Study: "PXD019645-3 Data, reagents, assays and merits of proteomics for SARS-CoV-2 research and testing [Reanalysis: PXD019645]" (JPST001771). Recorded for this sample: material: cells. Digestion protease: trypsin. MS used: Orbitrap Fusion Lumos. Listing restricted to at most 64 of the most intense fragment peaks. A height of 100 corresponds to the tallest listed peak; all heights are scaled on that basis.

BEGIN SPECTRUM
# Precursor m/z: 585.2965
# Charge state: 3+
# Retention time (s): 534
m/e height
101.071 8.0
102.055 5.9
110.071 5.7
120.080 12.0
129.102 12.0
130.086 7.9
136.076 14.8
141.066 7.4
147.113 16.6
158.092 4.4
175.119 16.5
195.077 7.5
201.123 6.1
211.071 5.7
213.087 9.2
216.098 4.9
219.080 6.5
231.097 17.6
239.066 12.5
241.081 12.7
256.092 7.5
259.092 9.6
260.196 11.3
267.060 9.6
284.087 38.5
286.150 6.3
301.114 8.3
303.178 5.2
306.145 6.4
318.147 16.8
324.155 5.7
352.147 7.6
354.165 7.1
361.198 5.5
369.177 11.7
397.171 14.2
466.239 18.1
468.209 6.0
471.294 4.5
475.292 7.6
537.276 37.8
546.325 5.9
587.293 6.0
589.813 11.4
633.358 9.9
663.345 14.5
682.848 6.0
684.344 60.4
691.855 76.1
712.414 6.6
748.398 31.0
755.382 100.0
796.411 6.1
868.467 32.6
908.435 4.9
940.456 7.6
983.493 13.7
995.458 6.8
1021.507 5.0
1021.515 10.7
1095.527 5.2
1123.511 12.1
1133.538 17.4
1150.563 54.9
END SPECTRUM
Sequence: EELGFRPEYSASQLK
Confidence: high
Also possible: n/a
Monoisotopic mass: 1752.8683 Da
Error: -0.3 ppm
Cleavages seen: 10 of 14
Precursor neutral mass: 1752.868 Da
Interpreted peaks:
y12++ 691.855
y13++ 748.398
a2 231.097
y1 147.113
imm Y 136.076
y11++ 663.345
b2-H2O 241.081
y1-H2O 129.102
imm F 120.080
y10++ 589.813
y2 260.196
y6 633.358
b2 259.092
imm Q 101.071
y1-NH3 130.086
y4 475.292
b8-H2O 940.456
b3-H2O 354.165
y7 796.411
y12-H2O++ 682.848
y5 546.325
a1 102.055
internal GFR 361.198
y8-NH3 908.435